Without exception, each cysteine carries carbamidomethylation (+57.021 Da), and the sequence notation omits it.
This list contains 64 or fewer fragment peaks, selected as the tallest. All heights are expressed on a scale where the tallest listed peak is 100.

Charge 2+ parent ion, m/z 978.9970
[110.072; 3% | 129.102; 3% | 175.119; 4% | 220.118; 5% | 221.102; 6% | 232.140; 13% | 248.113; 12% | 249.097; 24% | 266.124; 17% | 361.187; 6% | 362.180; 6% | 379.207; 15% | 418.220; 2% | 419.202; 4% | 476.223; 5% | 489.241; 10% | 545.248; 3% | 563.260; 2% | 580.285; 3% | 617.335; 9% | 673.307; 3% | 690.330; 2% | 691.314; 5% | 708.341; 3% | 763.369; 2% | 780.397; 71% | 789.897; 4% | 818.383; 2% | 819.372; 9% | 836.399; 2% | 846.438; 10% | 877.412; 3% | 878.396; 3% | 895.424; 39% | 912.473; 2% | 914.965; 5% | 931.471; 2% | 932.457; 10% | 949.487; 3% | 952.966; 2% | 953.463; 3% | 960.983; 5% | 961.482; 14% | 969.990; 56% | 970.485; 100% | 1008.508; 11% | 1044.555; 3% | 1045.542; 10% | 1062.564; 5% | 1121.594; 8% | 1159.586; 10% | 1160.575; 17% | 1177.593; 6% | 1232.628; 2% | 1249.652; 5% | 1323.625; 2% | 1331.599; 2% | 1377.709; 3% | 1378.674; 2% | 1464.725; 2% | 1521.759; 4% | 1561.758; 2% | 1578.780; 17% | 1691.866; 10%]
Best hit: QHLGGSQQLLN[Deamidated]YKQEGR [secure]
Precursor error: -1.0 ppm
Matched intensity: 91%
Bonds covered: 14 of 16
Observed mass: 1955.979 Da
Fragment assignments:
m/z 970.485: prec-NH3 2+
m/z 780.397: y(6)
m/z 969.990: prec-H2O 2+
m/z 895.424: y(7)
m/z 249.097: b(2)-NH3
m/z 1160.575: b(11)-NH3
m/z 266.124: b(2)
m/z 1578.780: y(14)
m/z 379.207: b(3)
m/z 232.140: y(2)
m/z 248.113: b(2)-H2O
m/z 1008.508: y(8)
m/z 846.438: y(15) 2+
m/z 1691.866: y(15)
m/z 932.457: b(9)-NH3
m/z 1045.542: b(10)-NH3
m/z 489.241: y(4)
m/z 1159.586: b(11)-H2O
m/z 617.335: y(5)
m/z 819.372: b(8)-NH3
m/z 1121.594: y(9)
m/z 1177.593: b(11)
m/z 362.180: b(3)-NH3
m/z 1062.564: b(10)
m/z 914.965: y(16) 2+
m/z 476.223: b(5)-NH3
m/z 691.314: b(7)-NH3
m/z 1249.652: y(10)
m/z 175.119: y(1)
m/z 1521.759: y(13)
m/z 789.897: y(14) 2+
m/z 419.202: b(4)-NH3
m/z 708.341: b(7)
m/z 110.072: imm(H)
m/z 949.487: b(9)
m/z 1377.709: y(11)
m/z 878.396: y(7)-NH3
m/z 1044.555: b(10)-H2O
m/z 877.412: y(7)-H2O
m/z 580.285: b(6)
m/z 836.399: b(8)
m/z 931.471: b(9)-H2O
m/z 1561.758: y(14)-NH3
m/z 563.260: b(6)-NH3
m/z 1323.625: b(12)-NH3
m/z 418.220: b(4)-H2O
m/z 1232.628: y(10)-NH3
m/z 818.383: b(8)-H2O
m/z 690.330: b(7)-H2O
m/z 763.369: y(6)-NH3

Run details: Source organism: Homo sapiens. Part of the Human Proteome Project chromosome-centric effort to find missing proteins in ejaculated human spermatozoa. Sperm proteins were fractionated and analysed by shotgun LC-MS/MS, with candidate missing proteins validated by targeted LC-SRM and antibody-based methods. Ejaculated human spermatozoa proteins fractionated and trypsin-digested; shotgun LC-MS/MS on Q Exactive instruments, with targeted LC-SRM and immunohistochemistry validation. The protease here was trypsin. For these spectra the fragmentation method was HCD.